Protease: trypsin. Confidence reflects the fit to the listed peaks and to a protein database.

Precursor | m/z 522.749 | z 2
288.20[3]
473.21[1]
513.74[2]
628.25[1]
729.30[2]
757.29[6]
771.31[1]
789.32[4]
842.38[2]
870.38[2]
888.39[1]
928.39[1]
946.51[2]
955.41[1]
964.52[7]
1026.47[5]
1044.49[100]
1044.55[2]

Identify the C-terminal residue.
Arginine, R.

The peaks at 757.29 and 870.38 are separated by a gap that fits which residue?
They sit 113.09 apart, and that matches leucine or isoleucine (L/I) (residue mass 113.08).

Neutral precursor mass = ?
That works out to 1043.483 Da: (m/z − 1.00728) × 2.

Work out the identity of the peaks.
y2 = 288.20 | y5 = 789.32 | y6 2+ = 473.21 | b4 = 628.25 | b5 = 757.29 | b6 = 870.38 | y5-H2O = 771.31 | y6-NH3 = 928.39 | a5 = 729.30 | a6 = 842.38 | precursor-H2O 2+ = 513.74 | precursor = 1044.49

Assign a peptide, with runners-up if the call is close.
{"VREY(+79.97)ELR": "confident, 99%"}

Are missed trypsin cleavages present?
The peptide has 1, after R2.

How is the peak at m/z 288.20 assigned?
It is y2 at m/z 288.20: the last 2 residues (LR), charge 1+.